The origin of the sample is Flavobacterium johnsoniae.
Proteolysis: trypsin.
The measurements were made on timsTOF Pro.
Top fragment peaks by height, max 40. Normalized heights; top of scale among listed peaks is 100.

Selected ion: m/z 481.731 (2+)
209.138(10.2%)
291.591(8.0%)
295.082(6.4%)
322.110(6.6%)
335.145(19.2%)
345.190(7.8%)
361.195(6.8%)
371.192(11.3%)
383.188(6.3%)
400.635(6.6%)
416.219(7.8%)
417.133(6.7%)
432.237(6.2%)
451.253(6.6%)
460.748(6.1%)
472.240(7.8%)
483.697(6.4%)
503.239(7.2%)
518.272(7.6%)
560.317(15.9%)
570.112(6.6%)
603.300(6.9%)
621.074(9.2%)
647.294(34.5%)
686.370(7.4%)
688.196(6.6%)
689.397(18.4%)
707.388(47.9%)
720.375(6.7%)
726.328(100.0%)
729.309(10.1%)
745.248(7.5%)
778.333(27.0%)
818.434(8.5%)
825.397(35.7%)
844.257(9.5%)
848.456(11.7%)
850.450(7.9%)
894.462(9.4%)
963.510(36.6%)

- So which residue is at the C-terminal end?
  Arginine, i.e. R.

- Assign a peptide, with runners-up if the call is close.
  HVYLDC[+57.0215]R - strong

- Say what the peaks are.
  209.138 a2; 335.145 y2; 726.328 y5; 825.397 y6

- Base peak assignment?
  The signal at m/z 726.328 is annotated y5: the last 5 residues (YLDCR), charge 1+.